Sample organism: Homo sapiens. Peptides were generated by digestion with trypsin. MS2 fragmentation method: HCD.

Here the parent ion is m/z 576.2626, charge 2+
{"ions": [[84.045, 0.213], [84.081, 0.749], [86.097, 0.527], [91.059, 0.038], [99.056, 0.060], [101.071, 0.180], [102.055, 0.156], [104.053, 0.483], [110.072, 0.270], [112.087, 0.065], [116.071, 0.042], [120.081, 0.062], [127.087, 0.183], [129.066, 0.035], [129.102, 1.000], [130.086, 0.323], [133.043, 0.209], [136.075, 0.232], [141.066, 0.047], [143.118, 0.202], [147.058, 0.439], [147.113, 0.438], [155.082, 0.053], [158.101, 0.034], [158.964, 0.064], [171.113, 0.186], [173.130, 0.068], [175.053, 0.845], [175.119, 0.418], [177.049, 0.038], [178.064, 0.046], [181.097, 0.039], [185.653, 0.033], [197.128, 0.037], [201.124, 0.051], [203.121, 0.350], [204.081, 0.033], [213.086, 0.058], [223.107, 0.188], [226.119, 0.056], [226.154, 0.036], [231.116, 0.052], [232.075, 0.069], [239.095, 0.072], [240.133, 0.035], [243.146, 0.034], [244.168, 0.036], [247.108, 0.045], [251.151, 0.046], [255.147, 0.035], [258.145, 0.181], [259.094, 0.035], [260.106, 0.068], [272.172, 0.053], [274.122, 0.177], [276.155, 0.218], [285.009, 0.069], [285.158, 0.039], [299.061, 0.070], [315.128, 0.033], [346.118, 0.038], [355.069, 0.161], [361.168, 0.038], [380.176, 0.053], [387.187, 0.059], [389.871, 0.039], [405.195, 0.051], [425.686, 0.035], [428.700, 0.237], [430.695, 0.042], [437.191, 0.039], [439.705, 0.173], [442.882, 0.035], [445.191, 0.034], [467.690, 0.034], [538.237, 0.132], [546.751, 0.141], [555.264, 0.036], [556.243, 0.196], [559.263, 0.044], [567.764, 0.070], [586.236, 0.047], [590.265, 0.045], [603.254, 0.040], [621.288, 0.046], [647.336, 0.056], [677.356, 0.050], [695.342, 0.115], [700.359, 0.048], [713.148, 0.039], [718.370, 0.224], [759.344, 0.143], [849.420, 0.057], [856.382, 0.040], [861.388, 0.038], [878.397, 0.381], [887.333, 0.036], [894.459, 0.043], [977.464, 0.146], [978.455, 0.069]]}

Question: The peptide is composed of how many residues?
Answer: Residue count: 9.

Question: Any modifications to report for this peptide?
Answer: Yes, the peptide bears carbamylation on the N-terminus and carbamidomethylation on C3.

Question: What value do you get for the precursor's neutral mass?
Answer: The expression (m/z − 1.00728) × 2 evaluates to 1150.511 Da.

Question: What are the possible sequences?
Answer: {"(carb)-MVC(cam)ANKEEK": "firm, 99%"}

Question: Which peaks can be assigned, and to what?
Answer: 84.045 (immonium E-H2O); 84.081 (immonium K-NH3); 102.055 (immonium E); 104.053 (immonium M); 129.102 (y1-H2O); 130.086 (y1-NH3); 133.043 (immonium C(cam)); 147.058 (a1); 147.113 (y1); 175.053 (b1); 258.145 (y2-H2O); 274.122 (b2); 276.155 (y2); 346.118 (int(C(cam)AN)); 387.187 (y3-H2O); 405.195 (y3); 430.695 (y7-H2O++); 439.705 (y7++); 647.336 (y5); 700.359 (y6-H2O); 718.370 (y6); 878.397 (y7); 977.464 (y8)

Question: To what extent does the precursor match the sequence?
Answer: m/z calculated: 576.2628. Resulting error: -0.4 ppm.

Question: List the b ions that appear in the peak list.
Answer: b1 and b2.